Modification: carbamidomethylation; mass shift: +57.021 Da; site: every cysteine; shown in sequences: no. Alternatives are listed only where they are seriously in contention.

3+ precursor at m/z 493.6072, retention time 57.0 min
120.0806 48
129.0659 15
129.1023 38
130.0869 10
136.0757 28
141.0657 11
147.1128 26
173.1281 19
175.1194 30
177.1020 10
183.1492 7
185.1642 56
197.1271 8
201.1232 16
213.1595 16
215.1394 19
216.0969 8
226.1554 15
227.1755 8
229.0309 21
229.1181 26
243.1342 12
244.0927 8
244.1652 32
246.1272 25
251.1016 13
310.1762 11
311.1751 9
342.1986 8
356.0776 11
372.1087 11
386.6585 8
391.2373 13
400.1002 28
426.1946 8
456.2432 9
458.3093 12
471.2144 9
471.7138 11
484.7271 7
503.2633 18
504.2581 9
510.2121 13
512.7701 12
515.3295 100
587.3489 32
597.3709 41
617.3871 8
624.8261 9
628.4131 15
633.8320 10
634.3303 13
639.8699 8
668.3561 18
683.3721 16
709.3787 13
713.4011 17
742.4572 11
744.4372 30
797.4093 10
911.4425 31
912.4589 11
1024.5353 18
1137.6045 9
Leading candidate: IVELLNETEKYK (very high)
Modified residues: none | Elemental formula: C67H111N15O22 | Theoretical neutral mass: 1477.8028 Da | Intensity explained: 30% | Cleavages seen: 9 of 11 | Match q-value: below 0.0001 | Source protein: A-kinase anchor protein 9 (AKAP9, Q99996) | Location: 3359-3370 | Taxon: Homo sapiens | Residues whose order the peaks leave open: T8-K10
Fragment annotation: y1 at 147.1128, y2 at 310.1762, y5 at 668.3561, y6 at 797.4093, y7 at 911.4425, y8 at 1024.5353, y8^2+ at 512.7701, y9 at 1137.6045, y10^2+ at 633.8320, y11^2+ at 683.3721, b2 at 213.1595, b3 at 342.1986, y1-H2O at 129.1023, y1-NH3 at 130.0869, y8-NH3^2+ at 504.2581, y10-H2O^2+ at 624.8261, a2 at 185.1642, imm Y at 136.0757, y10^2+ iso1 at 634.3303

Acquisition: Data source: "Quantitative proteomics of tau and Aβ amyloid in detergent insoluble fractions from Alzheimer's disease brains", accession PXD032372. The material is from Homo sapiens. The sample: material: frontal cortex; clinical group: Alzheimer's disease. Enzymatic digestion was performed using trypsin. Spectra from Orbitrap Eclipse, fragmentation method HCD.